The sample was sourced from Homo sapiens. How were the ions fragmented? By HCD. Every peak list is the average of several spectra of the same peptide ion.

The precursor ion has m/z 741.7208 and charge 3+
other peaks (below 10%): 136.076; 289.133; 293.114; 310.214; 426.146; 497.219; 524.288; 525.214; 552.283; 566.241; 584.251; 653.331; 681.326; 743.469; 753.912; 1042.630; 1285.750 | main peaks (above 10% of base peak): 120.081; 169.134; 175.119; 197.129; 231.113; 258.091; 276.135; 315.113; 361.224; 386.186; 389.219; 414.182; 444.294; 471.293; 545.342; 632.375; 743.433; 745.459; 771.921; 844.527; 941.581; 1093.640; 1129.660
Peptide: GAFLYEPC[Carbamidomethyl]GVSTPVLSTGVLR (confidence 0.99)
Mods: carbamidomethylation on C8
Elemental formula: C100H159N25O30S
Share of listed intensity explained: 85%
Bonds covered: 14 of 20
Organism: Homo sapiens
Order taken from the database: G1-F3, P7-C8, G9-V10, G18-L20
Fragment ions: y9 at 941.581 | y7 at 745.459 | y6 at 632.375 | imm(F) at 120.081 | b3 at 276.135 | int PC[Carbamidomethyl]GV at 414.182 | int PV-CO at 169.134 | y9++ at 471.293 | y11 at 1129.660 | int PC[Carbamidomethyl]G at 315.113 | int PV at 197.129 | y5 at 545.342 | y8 at 844.527 | y4 at 444.294 | b4 at 389.219 | int PC[Carbamidomethyl] at 258.091 | y15++ at 771.921 | y1 at 175.119 | a4 at 361.224 | y10 at 1042.630 | b5 at 552.283 | b6 at 681.326 | a5 at 524.288 | imm(Y) at 136.076 | y13 at 1285.750 | a6 at 653.331 | int PVL at 310.214 | int YE at 293.114